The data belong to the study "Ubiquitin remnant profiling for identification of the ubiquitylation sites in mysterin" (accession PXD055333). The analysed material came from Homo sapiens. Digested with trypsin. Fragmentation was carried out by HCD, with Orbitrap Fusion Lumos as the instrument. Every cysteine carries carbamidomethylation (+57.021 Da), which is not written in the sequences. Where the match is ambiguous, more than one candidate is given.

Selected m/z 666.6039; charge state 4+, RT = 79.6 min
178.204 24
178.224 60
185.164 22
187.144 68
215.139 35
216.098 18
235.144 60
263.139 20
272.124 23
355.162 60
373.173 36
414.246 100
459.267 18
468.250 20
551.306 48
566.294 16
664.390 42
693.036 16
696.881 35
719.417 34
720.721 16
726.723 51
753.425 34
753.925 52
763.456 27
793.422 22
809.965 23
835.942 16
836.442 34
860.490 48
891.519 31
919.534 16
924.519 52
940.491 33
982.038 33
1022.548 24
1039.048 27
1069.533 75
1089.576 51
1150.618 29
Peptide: GDVTITNDGATILK[+114.0429]QMQVLHPAAR [high, 99%]
PTMs: a diglycine remnant of ubiquitin on K14
Share of listed intensity explained: 66%
Backbone bonds with an ion: 16 of 23
From protein: T-complex protein 1 subunit delta (CCT4, P50991)
Organism: Homo sapiens
Measured neutral mass: 2662.386 Da
Order not shown by the fragments: G1-V3, G9-A10, Q15-M16, P21-R24
Peak labels: 414.25 is y4, 551.31 is y5 +H, 664.39 is y6 +L, 763.46 is y7 +V, 891.52 is y8 +Q, 1150.62 is y10 +QM, 696.88 is y11 2+ +K[+114.0429], 753.43 is y12 2+ +L, 809.97 is y13 2+ +I, 860.49 is y14 2+ +T, 924.52 is y16 2+ +GA, 982.04 is y17 2+ +D, 1039.05 is y18 2+ +N, 693.04 is y18 3+, 1089.58 is y19 2+ +T, 726.72 is y19 3+, 272.12 is b3 +GDV, 373.17 is b4 +T, 355.16 is b4-H2O, 468.25 is b5-H2O, 187.14 is int(TI-CO), 215.14 is int(TI), 216.10 is int(TN), 753.93 is y12 2+ M+1